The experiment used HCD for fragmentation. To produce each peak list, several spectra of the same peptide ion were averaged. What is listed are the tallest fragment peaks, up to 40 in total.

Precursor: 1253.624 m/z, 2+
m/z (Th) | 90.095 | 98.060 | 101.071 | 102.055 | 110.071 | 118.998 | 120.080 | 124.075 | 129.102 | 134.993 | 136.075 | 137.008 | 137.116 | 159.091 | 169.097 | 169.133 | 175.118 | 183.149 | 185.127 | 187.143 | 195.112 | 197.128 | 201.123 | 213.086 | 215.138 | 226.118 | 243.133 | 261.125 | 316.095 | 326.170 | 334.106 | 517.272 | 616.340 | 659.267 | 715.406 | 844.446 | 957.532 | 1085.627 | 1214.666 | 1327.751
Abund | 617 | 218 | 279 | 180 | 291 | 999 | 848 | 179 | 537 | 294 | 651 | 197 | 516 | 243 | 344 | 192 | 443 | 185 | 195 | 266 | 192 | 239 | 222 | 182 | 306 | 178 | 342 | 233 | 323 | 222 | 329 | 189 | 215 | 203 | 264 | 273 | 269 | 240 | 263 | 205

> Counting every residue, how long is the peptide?
Residues: 21.

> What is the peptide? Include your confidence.
ECTLETLEEMLEKLEVVVNER
Conf.: 99%
Alternative assignments: none found

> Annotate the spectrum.
  102.055 a1
  175.118 y1
  316.095 b3-H2O
  334.106 b3
  517.272 y4
  616.340 y5
  659.267 b6-H2O
  715.406 y6
  844.446 y7
  957.532 y8
  1085.627 y9
  1214.666 y10
  1327.751 y11

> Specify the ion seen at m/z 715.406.
The annotation at m/z 715.406 is y6, which stands for the last 6 residues (VVVNER), charge 1+.